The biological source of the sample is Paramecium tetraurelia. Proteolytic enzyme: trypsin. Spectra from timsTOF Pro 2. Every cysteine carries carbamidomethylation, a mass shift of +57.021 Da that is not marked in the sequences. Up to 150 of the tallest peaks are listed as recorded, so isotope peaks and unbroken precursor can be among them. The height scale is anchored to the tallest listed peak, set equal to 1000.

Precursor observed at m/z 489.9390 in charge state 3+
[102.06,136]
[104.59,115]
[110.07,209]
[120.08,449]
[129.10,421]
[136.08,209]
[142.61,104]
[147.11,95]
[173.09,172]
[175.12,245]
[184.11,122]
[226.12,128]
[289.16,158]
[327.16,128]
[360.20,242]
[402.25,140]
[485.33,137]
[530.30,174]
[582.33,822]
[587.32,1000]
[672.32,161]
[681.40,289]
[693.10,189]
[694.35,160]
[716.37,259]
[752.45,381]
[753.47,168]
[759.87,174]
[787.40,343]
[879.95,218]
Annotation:
m/z 175.12: y1 +R
m/z 289.16: y2 +N
m/z 360.20: y3 +A
m/z 530.30: y5 +GL
m/z 587.32: y6 +G
m/z 716.37: y7 +E
m/z 787.40: y8 +A
m/z 582.33: b5
m/z 681.40: b6 +V
m/z 752.45: b7 +A
m/z 102.06: Imm-E
Matches: {"NRPTLVAEGGLANR": 0.99}
Modifications: none; Calculated monoisotopic mass: 1466.7954 Da; Bonds covered: 8 of 13; Measured neutral mass: 1466.795 Da; Residues whose order the peaks leave open: N1-L5, G10-L11